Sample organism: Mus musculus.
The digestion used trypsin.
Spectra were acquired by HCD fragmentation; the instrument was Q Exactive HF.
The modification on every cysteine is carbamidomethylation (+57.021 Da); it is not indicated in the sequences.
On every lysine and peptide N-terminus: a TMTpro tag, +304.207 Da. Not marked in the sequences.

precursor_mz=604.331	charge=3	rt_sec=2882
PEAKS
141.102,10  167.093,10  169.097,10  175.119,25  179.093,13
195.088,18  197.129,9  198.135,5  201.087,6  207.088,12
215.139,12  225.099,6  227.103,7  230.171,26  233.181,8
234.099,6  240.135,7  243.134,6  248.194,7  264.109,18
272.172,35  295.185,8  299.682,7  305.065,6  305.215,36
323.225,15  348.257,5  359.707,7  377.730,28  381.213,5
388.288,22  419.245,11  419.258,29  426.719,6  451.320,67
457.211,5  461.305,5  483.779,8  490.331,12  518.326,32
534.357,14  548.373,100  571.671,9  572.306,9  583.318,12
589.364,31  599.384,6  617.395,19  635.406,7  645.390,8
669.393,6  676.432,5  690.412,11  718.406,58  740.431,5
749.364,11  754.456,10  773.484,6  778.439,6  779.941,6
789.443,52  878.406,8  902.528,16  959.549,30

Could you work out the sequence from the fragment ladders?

Precursor neutral mass is 1809.971 Da (m/z 604.331, charge state 3+).

Reading the b ions from the N-terminus, with a proton (1.007) as the start:
b1 419.258: +418.251 = N with the terminal +304.21
b2 518.326: +99.068 = V
b3 589.364: +71.038 = A
b4 718.406: +129.042 = E
b5 789.443: +71.037 = A
b6 902.528: +113.085 = L/I
b7 959.549: +57.021 = G
Step from the final b ion to the whole peptide (MH+ - H2O): 833.42 = a gap, left open

The steps fix NVAEALG[gap 833.42], where a mass stands for residues that they leave open. Read L as L or I.

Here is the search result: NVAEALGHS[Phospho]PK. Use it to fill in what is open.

833.42 = HS[Phospho]PK[TMTpro] (calculated 833.412)
Calculated mass 1809.964 Da; observed 1809.971 Da.

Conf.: 0.99
Explained peaks:
167.093 → int GH-CO
195.088 → int GH
201.087 → int AE
305.065 → int HS[Phospho]
305.215 → intact tag
377.730 → y4-H3PO4^2+
419.258 → b1
426.719 → y4^2+
451.320 → y1
490.331 → a2
518.326 → b2
548.373 → y2
571.671 → parent-H3PO4^3+
583.318 → b9-H3PO4^2+
589.364 → b3
617.395 → y3-H3PO4
690.412 → a4
718.406 → b4
754.456 → y4-H3PO4
789.443 → b5
902.528 → b6
959.549 → b7